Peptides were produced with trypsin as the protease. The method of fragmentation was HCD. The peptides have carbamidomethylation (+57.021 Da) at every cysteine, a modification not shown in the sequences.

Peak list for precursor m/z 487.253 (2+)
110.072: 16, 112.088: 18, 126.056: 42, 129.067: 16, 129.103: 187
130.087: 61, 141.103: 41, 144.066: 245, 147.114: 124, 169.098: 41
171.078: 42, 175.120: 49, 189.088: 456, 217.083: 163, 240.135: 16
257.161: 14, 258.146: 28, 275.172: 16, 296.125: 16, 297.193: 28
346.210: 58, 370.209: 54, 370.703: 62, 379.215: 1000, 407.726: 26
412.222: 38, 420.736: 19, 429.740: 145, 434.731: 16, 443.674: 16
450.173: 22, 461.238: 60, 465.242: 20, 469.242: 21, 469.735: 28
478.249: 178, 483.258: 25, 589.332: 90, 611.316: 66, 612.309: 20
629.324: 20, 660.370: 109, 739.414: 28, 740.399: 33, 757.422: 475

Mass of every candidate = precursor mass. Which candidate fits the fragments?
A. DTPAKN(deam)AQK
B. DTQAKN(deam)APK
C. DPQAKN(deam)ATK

Choice A, DTPAKN(deam)AQK. Matching b and y ions: 10 for A, 5 for B and 2 for C.

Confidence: 99%
Ion assignments:
- y1, 147.114
- y2, 275.172
- y3, 346.210
- y4, 461.238
- y5, 589.332
- y6, 660.370
- y7, 757.422
- y7++, 379.215
- y8++, 429.740
- b2, 217.083
- y1-H2O, 129.103
- y1-NH3, 130.087
- y2-H2O, 257.161
- y2-NH3, 258.146
- y7-NH3, 740.399
- y7-NH3++, 370.703
- y8-H2O++, 420.736
- b3-H2O, 296.125
- a2, 189.088
- parent-H2O++, 478.249
- int(PA-CO), 141.103
- int(PA), 169.098
- int(PAK), 297.193
- int(PAKN(deam)), 412.222
- int(PAKN(deam)A), 483.258
- int(PAKN(deam)AQ), 611.316